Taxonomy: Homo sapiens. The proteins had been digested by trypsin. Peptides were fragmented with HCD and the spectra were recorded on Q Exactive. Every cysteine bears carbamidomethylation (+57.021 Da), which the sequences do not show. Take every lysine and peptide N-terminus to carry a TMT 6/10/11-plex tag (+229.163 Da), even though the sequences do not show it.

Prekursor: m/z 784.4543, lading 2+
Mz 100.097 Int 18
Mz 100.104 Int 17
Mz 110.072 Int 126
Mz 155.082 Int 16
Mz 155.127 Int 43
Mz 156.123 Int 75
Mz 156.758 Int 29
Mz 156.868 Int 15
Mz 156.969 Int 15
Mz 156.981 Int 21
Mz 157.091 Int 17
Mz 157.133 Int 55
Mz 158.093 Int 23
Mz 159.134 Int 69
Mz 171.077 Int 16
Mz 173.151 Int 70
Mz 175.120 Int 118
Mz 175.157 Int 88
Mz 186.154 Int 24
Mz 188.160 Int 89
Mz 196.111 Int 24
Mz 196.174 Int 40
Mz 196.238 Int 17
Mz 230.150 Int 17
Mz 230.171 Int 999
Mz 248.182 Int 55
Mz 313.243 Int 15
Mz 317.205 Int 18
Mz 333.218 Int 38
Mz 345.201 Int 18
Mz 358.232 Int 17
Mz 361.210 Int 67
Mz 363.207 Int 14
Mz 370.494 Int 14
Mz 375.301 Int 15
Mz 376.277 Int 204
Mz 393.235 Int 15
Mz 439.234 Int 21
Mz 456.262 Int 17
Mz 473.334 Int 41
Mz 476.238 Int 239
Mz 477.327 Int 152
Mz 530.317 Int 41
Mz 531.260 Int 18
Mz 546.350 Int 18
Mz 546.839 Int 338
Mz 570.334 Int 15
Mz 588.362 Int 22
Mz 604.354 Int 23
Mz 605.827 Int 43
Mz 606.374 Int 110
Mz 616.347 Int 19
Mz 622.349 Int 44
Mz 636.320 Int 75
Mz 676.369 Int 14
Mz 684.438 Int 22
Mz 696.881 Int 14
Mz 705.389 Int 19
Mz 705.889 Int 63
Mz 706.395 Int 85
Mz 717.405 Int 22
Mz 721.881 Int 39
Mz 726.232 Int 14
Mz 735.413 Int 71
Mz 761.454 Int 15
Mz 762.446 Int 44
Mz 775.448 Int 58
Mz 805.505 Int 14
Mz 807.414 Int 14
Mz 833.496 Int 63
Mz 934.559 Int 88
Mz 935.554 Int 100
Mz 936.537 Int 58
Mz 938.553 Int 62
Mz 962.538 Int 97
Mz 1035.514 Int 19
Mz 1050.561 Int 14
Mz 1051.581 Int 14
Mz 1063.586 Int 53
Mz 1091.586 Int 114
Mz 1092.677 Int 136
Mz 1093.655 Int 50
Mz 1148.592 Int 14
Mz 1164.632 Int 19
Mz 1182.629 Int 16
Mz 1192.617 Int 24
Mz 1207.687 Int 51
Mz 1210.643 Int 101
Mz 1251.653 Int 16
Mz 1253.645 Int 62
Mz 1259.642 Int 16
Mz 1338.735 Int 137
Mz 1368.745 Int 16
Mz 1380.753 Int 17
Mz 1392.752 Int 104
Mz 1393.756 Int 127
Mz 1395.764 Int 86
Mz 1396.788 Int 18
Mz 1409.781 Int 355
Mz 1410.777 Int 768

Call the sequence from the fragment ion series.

The 2+ precursor ion, m/z 784.4543, has neutral mass 1566.894 Da.

y-ion ladder, read starting at the C-terminus, from H2O plus a proton (19.018):
y1 376.277: +357.259 = K(+229.16)
y2 477.327: +101.050 = T
y3 606.374: +129.047 = E
y4 735.413: +129.039 = E
y5 1092.677: +357.264 = K(+229.16)
y6 1207.687: +115.010 = D
The gap from the last y ion to the whole peptide (MH+) is 360.21, which corresponds to M with the terminal +229.16

b series | from N-terminus | start H+ (1.007):
b1 361.210: +360.203 = M with the terminal +229.16
b2 476.238: +115.028 = D
b3 833.496: +357.258 = K(+229.16)
b4 962.538: +129.042 = E
b5 1091.586: +129.048 = E
b6 1192.617: +101.031 = T
Whole peptide (MH+, less water) minus the last b ion: 357.27 = K(+229.16)

The peptide in the match is MDKEETK, at 1566.890 Da by calculation.

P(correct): 99%
Matched peaks:
376.28  y(1)
477.33  y(2)
606.37  y(3)
735.41  y(4)
1092.68  y(5)
546.84  y(5)^2+
1207.69  y(6)
604.35  y(6)^2+
361.21  b(1)
476.24  b(2)
833.50  b(3)
962.54  b(4)
1091.59  b(5)
1192.62  b(6)
588.36  y(3)-H2O
717.41  y(4)-H2O
333.22  a(1)
805.51  a(3)
1063.59  a(5)
1164.63  a(6)
775.45  prec-H2O^2+
230.17  cleaved tag